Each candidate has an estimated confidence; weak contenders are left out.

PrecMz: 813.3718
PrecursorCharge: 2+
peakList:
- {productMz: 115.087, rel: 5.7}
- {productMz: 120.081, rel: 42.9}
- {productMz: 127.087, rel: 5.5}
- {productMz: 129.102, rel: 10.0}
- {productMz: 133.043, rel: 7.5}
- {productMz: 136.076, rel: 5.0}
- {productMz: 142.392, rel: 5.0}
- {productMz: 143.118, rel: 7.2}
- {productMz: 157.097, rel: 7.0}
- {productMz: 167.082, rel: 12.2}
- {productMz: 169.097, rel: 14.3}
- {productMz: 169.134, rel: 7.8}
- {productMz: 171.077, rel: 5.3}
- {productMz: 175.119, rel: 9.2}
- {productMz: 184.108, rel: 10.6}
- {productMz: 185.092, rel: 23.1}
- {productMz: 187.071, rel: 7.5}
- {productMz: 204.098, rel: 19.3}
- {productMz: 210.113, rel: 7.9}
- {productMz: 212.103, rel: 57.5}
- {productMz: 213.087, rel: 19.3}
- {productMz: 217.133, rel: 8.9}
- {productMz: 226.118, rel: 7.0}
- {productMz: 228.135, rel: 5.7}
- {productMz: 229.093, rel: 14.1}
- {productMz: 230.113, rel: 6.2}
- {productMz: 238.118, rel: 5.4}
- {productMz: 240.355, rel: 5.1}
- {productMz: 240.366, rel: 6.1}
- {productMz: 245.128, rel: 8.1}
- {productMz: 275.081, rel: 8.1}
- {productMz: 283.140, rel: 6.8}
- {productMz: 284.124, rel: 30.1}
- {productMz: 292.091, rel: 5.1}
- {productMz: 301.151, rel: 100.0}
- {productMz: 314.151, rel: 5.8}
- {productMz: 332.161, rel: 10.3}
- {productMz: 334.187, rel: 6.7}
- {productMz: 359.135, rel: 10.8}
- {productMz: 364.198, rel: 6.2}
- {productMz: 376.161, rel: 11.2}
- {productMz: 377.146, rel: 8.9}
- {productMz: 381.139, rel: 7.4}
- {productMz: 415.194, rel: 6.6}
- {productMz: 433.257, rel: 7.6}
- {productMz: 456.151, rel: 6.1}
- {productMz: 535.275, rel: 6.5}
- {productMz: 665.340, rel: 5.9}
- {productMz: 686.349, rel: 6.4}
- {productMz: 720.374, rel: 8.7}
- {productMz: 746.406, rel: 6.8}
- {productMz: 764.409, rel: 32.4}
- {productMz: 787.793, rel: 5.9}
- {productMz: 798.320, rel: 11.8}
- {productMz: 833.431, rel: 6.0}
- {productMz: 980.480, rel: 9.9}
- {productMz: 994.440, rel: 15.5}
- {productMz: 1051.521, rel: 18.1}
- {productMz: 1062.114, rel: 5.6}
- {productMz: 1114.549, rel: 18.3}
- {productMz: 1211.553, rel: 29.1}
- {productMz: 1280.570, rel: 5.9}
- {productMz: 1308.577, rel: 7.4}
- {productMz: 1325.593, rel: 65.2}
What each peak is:
m/z 120.081: imm F
m/z 133.043: imm C(cam)
m/z 157.097: a2
m/z 167.082: b2-H2O
m/z 184.108: internal NP-CO
m/z 185.092: b2
m/z 187.071: y2-NH3
m/z 204.098: y2
m/z 212.103: internal NP
m/z 217.133: internal PF-CO
m/z 245.128: internal PF
m/z 275.081: internal C(+57.02)N
m/z 283.140: y3-H2O
m/z 284.124: y3-NH3
m/z 301.151: y3
m/z 314.151: b3-H2O
m/z 332.161: b3
m/z 334.187: internal PVH
m/z 415.194: y4
m/z 433.257: internal PVHV
m/z 665.340: b6
m/z 746.406: b7-H2O
m/z 764.409: b7
m/z 833.431: b8-H2O
m/z 980.480: b9
m/z 1051.521: b10
m/z 1211.553: b11
m/z 1308.577: b12-NH3
m/z 1325.593: b12
Match: SPFPVHVSEAC(+57.02)NPNA
Confidence: firm
PTMs: carbamidomethylation on C11
Intensity explained: 66%
Bond coverage: 9 of 14
Species: Homo sapiens
Order not fixed by the main ion series: S1-P2, P4-H6, S8-E9, N14-A15

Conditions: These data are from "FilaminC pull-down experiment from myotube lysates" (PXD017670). Species listed for the study: Homo sapiens and Mus musculus. Recorded for this sample: strain: C2 myotubes; material: myotube lysate pull-down eluate (gel band). Digestion protease: trypsin. Mass spectrometer used: Q Exactive. These are deconvoluted peaks, so an ion of higher charge, the precursor included, can appear at its 1+ m/z.